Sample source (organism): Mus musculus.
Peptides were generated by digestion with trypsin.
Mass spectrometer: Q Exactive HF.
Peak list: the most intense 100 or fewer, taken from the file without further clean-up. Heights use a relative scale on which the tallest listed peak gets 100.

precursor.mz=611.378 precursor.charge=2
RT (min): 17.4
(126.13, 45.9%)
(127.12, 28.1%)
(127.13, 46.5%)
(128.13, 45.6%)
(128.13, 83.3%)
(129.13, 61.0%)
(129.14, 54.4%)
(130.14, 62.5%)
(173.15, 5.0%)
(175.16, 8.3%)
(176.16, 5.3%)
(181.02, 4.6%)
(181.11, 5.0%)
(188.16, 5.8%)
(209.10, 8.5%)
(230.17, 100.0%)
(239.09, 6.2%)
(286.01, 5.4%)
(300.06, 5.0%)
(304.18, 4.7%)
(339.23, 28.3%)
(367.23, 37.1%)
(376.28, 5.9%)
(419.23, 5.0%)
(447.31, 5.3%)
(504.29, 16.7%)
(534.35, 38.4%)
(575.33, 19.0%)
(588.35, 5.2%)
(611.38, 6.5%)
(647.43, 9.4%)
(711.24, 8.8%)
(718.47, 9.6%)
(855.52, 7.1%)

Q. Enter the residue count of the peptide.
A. Its length is 7 residues.

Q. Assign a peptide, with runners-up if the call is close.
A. (+229.16)-HHAISAK(+229.16)
Confidence: 99%

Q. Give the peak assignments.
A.
ion	m/z
whole tag	230.17
reporter	128.13
reporter	130.14
reporter	129.13
reporter	129.14
reporter	127.13
reporter	126.13
reporter	128.13
y3	534.35
b1	367.23
a1	339.23
reporter	127.12
b3	575.33
b2	504.29
y5	718.47
y4	647.43
int(HA)	209.10
y6	855.52
p(2+)	611.38
y1	376.28
y2	447.31
int(HA-28)	181.11

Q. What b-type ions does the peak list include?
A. b1, b2 and b3.

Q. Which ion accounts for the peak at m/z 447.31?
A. The annotation at m/z 447.31 is y2, which stands for the last 2 residues (AK), charge 1+.